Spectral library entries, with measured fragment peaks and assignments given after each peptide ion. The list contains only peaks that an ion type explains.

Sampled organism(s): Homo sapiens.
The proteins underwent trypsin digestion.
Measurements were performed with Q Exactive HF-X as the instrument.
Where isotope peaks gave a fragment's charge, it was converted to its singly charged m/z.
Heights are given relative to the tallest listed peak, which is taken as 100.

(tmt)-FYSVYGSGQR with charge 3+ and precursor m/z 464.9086
• 101.071=7 = imm Q
• 112.087=8 = imm R-NH3
• 120.081=30 = imm F
• 136.076=86 = imm Y
• 158.093=14 = y1-NH3+
• 175.119=73 = y1+
• 230.171=100 = whole tag
• 349.244=8 = a1+
• 360.200=7 = y3+
• 377.239=24 = b1+
• 447.232=9 = y4+
• 486.243=4 = y5-H2O+
• 504.254=37 = y5+
• 512.308=4 = a2+
• 540.303=27 = b2+
• 599.340=10 = a3+
• 609.325=23 = b3-H2O+
• 627.335=39 = b3+
• 667.317=19 = y6+
• 698.410=6 = a4+
• 708.391=4 = b4-H2O+
• 726.401=7 = b4+
ID confidence: secure

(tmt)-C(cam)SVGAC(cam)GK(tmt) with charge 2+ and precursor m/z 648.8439
• 133.043=8 = imm C(cam)
• 230.171=82 = whole tag
• 362.207=14 = a1+
• 376.277=11 = y1+
• 390.202=18 = b1+
• 433.298=12 = y2+
• 449.239=5 = a2+
• 477.234=17 = b2+
• 548.308=7 = a3+
• 576.303=9 = b3+
• 593.330=12 = y3+
• 633.325=9 = b4+
• 664.367=5 = y4+
• 676.367=4 = a5+
• 704.361=8 = b5+
• 721.389=23 = y5+
• 820.456=6 = y6+
• 836.397=3 = a6+
• 864.395=3 = b6+
• 907.490=11 = y7+
• 1296.683=100 = parent+
ID confidence: secure

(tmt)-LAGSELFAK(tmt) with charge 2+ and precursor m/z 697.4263
• 102.055=5 = imm E
• 120.081=16 = imm F
• 230.171=100 = whole tag
• 315.260=14 = a1+
• 343.255=21 = b1+
• 376.277=29 = y1+
• 386.297=3 = a2+
• 414.292=9 = b2+
• 447.314=12 = y2+
• 471.317=7 = b3+
• 530.352=2 = a4+
• 558.346=4 = b4+
• 594.383=9 = y3+
• 659.395=4 = a5+
• 687.389=15 = b5+
• 707.468=5 = y4+
• 772.479=2 = a6+
• 800.474=10 = b6+
• 836.511=2 = y5+
• 919.545=2 = a7+
• 947.543=6 = b7+
• 980.565=5 = y7+
• 1018.581=3 = b8+
• 1051.603=9 = y8+
• 1393.852=41 = parent+
ID confidence: secure

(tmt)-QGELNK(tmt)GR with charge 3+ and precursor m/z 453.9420
• 102.055=6 = imm E
• 112.087=6 = imm R-NH3
• 158.093=6 = y1-NH3+
• 175.119=21 = y1+
• 230.171=43 = whole tag
• 232.141=2 = y2+
• 330.235=3 = a1+
• 343.711=3 = y4-NH3++
• 358.229=6 = b1+
• 415.252=8 = b2+
• 516.299=5 = a3+
• 544.294=21 = b3+
• 572.373=3 = y3-NH3+
• 657.376=4 = b4+
• 686.415=5 = y4-NH3+
• 771.417=2 = b5+
• 816.526=12 = y5+
• 1002.591=12 = y7+
• 1100.686=3 = a6+
• 1128.680=4 = b6+
• 1359.812=100 = parent+
ID confidence: secure